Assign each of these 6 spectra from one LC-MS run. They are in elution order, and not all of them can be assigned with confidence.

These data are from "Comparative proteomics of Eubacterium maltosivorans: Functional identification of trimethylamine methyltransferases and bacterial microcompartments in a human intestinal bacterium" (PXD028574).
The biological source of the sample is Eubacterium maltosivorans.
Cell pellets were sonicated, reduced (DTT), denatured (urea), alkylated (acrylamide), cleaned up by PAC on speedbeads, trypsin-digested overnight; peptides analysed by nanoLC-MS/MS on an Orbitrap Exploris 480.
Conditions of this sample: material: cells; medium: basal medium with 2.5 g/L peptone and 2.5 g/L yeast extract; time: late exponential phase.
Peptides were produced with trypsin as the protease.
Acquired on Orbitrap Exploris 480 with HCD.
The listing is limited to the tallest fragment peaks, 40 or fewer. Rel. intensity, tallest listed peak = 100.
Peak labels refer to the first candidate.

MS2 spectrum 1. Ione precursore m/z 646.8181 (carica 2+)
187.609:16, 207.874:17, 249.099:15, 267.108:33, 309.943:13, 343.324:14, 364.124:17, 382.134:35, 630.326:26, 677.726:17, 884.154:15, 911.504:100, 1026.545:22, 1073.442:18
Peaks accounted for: 630.326 = y7+, 911.504 = y10+, 1026.545 = y11+, 267.108 = b2+, 382.134 = b3+, 249.099 = b2-H2O+, 364.124 = b3-H2O+
Rank 1: EHDPALGNGGLGR, probability 0.90

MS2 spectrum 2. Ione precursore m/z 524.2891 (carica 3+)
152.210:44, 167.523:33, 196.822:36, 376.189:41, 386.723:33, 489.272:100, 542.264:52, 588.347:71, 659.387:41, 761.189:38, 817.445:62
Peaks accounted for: 376.189 = y3+, 489.272 = y4+, 588.347 = y5+, 659.387 = y6+, 817.445 = y8+, 542.264 = b5+
Rank 1: IQDNALVSAAVLSNR, probability 0.90

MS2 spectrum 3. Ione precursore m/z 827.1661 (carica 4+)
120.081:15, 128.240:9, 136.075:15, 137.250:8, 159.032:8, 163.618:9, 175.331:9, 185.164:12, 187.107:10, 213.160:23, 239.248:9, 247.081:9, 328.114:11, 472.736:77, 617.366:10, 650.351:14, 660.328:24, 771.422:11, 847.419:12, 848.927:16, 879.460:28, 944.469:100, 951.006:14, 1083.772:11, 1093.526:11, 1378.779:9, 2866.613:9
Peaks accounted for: 617.366 = y6+, 847.419 = y8+, 944.469 = y9+, 472.736 = y9++, 213.160 = b2+, 771.422 = b7+, 848.927 = b16-NH3++, 185.164 = a2+, 187.107 = int VS, 328.114 = int PDD, 136.075 = imm Y
Rank 1: IVLTSEQIEGDADRVSVSYEGLPDDLSVGNK, probability 0.60

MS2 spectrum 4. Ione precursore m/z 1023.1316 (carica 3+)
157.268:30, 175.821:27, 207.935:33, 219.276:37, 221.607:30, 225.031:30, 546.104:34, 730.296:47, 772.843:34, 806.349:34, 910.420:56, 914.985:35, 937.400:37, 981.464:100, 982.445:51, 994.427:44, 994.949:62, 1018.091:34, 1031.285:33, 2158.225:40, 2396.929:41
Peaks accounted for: 910.420 = y7+, 981.464 = y8+, 730.296 = b13++, 937.400 = b17++, 994.427 = b18++
Rank 1: DGLTDAFNHYHMGITAENVAEQYDVTR, probability 0.60

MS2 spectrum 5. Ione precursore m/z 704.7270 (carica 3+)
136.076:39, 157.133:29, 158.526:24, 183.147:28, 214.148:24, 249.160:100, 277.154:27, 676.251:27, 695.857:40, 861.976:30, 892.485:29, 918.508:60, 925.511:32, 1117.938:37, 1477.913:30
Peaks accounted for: 925.511 = y8+, 861.976 = y16++, 918.508 = y17++, 277.154 = b2+, 249.160 = a2+, 136.076 = imm Y
Rank 1: YILDQGASLILMSHLGRPK, probability 0.60

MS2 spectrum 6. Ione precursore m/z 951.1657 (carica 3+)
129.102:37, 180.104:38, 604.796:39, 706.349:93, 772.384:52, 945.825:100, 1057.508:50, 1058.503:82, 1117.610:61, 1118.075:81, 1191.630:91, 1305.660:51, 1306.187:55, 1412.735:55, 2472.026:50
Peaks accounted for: 772.384 = y5+, 1057.508 = y8+, 706.349 = y11++, 1117.610 = y19++
Rank 1: ELDLFANVRPVSVPEKGIDWTFYR, probability 0.60